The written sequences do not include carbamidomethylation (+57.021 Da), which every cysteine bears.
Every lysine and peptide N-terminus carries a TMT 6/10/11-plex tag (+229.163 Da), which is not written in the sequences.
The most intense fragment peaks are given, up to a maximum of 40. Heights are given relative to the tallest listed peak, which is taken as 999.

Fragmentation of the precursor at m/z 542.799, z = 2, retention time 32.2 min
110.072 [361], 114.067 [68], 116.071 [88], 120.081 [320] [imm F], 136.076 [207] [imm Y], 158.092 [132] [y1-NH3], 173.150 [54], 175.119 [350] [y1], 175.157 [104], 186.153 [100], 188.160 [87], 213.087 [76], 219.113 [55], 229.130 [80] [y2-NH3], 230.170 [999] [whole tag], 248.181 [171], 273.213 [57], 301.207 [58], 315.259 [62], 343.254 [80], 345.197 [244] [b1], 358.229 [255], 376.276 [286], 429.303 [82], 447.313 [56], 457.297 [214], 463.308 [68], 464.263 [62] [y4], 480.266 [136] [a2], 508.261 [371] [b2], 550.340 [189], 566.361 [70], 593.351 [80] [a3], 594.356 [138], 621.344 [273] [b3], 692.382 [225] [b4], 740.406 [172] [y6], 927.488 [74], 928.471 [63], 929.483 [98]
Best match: DYIAFAR
Confidence: 98%
Modified residues: only the fixed ones
Elemental formula: C48[13C]4H78N11[15N]O13
Intensity explained: 55%
Bonds covered: 5 of 6
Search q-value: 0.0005
Protein: DNA replication licensing factor MCM4 (mcm4, Q6NZV2)
Taxon: Danio rerio
Observed mass: 1083.583 Da

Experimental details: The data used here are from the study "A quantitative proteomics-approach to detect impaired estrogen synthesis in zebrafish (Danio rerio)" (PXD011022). The sample was obtained from Danio rerio. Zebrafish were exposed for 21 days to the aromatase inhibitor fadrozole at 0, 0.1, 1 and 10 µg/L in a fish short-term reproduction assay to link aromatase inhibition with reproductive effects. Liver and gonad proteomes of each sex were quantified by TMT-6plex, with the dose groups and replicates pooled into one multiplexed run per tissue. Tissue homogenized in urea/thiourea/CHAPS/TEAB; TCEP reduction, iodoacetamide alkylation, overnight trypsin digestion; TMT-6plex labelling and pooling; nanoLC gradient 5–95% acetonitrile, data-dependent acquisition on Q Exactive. Sample details: material: testis; time: 21 days exposure. Digestion: trypsin. Spectrometer: Q Exactive.